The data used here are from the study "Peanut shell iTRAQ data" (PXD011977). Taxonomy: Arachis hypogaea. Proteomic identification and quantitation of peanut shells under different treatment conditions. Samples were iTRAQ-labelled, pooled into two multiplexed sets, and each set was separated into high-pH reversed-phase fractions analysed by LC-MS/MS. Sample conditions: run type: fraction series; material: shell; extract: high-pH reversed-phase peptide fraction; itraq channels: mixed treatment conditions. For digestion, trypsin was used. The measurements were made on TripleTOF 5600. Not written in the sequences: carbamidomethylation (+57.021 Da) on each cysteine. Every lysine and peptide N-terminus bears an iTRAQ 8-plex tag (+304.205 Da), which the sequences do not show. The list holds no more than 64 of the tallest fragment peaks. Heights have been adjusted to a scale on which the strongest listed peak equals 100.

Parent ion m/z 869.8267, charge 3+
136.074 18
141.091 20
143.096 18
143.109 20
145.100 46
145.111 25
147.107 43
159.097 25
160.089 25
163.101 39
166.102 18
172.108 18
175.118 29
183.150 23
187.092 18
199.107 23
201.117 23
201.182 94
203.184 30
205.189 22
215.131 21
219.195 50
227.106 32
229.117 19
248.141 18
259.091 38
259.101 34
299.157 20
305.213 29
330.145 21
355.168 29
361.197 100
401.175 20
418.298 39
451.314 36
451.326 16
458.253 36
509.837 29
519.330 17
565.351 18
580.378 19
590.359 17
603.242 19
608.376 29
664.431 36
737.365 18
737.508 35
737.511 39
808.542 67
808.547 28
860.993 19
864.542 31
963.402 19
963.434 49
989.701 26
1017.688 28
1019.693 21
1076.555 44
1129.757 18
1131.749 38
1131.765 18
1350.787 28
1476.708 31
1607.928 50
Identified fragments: y1 (175.118); y2 (361.197); y7 (963.434); b1 (737.511); b2 (808.547); b5 (1131.765); tag ion (305.213)
Putative peptide: KAPILPTSDLPENFDWR
Confidence: 75%
Alternatives: another sequence or form, 25%
Neutral mass: 2606.458 Da